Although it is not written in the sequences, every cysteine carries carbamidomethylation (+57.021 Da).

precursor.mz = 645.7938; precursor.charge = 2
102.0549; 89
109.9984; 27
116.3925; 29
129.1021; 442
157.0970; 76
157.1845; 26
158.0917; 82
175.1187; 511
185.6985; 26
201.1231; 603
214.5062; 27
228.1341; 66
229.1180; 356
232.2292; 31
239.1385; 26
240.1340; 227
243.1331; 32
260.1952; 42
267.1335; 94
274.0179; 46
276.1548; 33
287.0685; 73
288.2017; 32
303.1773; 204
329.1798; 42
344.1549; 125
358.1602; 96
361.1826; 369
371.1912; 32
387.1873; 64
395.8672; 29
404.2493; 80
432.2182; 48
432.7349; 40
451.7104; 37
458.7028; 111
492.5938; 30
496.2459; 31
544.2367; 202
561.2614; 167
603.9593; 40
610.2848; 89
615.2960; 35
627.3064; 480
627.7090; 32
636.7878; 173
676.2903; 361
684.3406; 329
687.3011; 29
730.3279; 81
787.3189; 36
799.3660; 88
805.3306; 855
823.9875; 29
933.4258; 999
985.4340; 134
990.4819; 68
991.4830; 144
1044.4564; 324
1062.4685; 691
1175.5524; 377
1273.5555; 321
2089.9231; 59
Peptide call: DLEKEDEEQR
Match confidence: firm
Other possibilities: -
Modifications: none | Formula: C51H83N15O24 | Matched intensity: 62% | Bonds covered: 9 of 9 | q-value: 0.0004 | Observed mass: 1289.573 Da
Ions assigned: {"102.0549": "immonium E", "158.0917": "y1-NH3", "175.1187": "y1", "201.1231": "a2", "229.1180": "b2", "243.1331": "int LE", "303.1773": "y2", "358.1602": "b3", "387.1873": "int EKE", "432.2182": "y3", "458.7028": "y7-NH3++", "544.2367": "y4-NH3", "561.2614": "y4", "615.2960": "b5", "636.7878": "precursor-H2O++", "676.2903": "y5", "730.3279": "b6", "787.3189": "y6-H2O", "805.3306": "y6", "933.4258": "y7", "1044.4564": "y8-H2O", "1062.4685": "y8", "1175.5524": "y9"}

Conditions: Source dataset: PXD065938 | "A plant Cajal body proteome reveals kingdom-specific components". The sample was obtained from Nicotiana benthamiana. Recorded for this sample: material: leaf nuclear fractions and isolated Cajal bodies; extract: fluorescence-activated sorted nuclei and particles, crosslink reversed; method: label-free, Orbitrap Exploris 480, top20 HCD; pooled peak list. Proteins were subjected to digestion with trypsin. Processing: isotope clusters collapsed and converted to charge 1; other peaks left as measured.